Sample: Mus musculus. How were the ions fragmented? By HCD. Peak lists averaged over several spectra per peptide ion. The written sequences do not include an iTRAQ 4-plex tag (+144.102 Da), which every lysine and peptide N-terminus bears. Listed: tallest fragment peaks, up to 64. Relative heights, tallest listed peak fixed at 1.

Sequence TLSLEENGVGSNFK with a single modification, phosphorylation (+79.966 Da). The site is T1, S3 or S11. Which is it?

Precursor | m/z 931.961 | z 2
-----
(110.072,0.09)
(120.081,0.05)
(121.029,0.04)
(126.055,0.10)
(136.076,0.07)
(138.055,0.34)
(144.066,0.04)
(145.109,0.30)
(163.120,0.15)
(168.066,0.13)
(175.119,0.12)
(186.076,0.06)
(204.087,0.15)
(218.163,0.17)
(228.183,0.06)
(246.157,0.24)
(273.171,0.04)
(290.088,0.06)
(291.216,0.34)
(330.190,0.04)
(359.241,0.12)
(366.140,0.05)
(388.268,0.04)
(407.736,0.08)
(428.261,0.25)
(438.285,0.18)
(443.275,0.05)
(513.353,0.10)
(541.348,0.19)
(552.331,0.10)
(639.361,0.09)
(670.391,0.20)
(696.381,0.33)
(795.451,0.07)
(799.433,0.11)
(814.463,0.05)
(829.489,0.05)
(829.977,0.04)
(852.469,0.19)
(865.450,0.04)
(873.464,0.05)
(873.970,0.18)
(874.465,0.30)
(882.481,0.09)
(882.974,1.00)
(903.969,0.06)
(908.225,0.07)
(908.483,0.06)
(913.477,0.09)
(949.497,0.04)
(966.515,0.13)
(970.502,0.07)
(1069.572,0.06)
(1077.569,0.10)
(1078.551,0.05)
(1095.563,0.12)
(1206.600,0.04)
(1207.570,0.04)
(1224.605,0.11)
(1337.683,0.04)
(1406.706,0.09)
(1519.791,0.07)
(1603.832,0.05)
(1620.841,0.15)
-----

Result: site S3, TLS(+79.97)LEENGVGSNFK. There is a fit between b1 at 246.157 and b2 at 359.241 and S3, and none between b1 at 246.157 and b2 at 359.241 and T1. Supporting ion data: y5 at 696.381, y7 at 852.469 and y8 at 966.515. Fit: S3, not S11.

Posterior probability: 0.99
What each peak is: 120.081 imm. F, 145.109 whole tag, 218.163 a1, 246.157 b1, 291.216 y1, 359.241 b2, 428.261 b3-H3PO4, 438.285 y2, 541.348 b4-H3PO4, 552.331 y3, 639.361 y4, 670.391 b5-H3PO4, 696.381 y5, 795.451 y6, 799.433 b6-H3PO4, 852.469 y7, 882.974 p-H3PO4 2+, 913.477 b7-H3PO4, 949.497 y8-NH3, 966.515 y8, 970.502 b8-H3PO4, 1069.572 b9-H3PO4, 1095.563 y9, 1337.683 y11, 1406.706 y12-H3PO4, 1519.791 y13-H3PO4